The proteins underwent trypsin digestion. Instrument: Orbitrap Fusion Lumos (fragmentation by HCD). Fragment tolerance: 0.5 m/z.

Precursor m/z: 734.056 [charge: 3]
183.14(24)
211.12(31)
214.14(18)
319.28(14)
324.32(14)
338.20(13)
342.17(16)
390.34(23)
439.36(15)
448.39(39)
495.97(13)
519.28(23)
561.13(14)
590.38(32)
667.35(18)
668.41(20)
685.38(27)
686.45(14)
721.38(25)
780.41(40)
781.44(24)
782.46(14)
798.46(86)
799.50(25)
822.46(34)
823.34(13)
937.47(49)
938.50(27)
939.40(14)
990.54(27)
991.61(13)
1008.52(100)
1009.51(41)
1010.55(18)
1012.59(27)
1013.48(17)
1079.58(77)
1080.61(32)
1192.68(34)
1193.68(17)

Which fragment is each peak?
319.28: y3
390.34: y4
519.28: y5
590.38: y6
721.38: y7
822.46: y8
937.47: y9
1008.52: y10
1079.58: y11
1192.68: y12
685.38: b7
798.46: b8
448.39: b9^2
338.20: b3-NH3
667.35: b7-H2O
668.41: b7-NH3
780.41: b8-H2O
214.14: a2 or b4^2
990.54: y10-H2O or b10-H2O
686.45: b7+i
799.50: b8+i
823.34: y8+i
938.50: y9+i
1009.51: y10+i
1080.61: y11+i
1193.68: y12+i

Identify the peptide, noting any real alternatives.
QILADSGLPIIAADTMAEAATK (confident)